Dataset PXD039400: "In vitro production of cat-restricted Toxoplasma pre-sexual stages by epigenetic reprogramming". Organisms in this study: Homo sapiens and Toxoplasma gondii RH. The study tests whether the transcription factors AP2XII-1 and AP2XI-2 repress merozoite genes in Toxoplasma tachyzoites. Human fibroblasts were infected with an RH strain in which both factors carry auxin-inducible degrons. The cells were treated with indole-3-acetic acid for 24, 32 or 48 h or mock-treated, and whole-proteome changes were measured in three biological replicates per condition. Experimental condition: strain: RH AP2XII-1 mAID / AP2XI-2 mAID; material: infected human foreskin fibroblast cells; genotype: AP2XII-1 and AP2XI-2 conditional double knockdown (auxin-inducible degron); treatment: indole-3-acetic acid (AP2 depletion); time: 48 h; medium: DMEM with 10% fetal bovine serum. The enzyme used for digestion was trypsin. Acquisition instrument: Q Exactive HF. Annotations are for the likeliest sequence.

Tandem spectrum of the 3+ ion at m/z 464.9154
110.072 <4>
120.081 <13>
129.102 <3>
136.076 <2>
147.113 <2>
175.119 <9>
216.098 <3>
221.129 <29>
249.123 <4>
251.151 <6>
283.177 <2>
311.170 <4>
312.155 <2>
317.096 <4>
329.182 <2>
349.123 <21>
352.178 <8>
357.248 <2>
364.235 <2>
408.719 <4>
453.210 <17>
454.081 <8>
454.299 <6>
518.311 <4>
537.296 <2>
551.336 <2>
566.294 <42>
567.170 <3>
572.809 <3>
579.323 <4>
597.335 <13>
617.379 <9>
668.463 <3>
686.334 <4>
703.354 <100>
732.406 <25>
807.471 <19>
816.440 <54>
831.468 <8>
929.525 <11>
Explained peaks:
- y1+ +R, 175.119
- y3+ +YD, 453.210
- y4+ +L, 566.294
- y5+ +H, 703.354
- y5++, 352.178
- y6+ +L, 816.440
- y6++, 408.719
- y7+ +L, 929.525
- y9++ +GS, 537.296
- y10++ +A, 572.809
- b2+ +TF, 249.123
- y5-NH3+, 686.334
- a2+, 221.129
- int(AGS), 216.098
- int(LH), 251.151
- int(AGSL), 329.182
- int(LLH), 364.235
- H immonium, 110.072
- F immonium, 120.081
- Y immonium, 136.076
Candidates, best first:
* TFAGSLLHLYDR - 99%
Molecular formula: C64H97N17O18
Mass error: +3.3 ppm
Matched intensity: 69%
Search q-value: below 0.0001
Protein match: HECT-domain (Ubiquitin-transferase) domain-containing protein (BN1205_085020, V4ZFJ6)
Location: 977-988
Organism: Toxoplasma gondii
Order not fixed by the main ion series: T1-F2, G4-S5, Y10-D11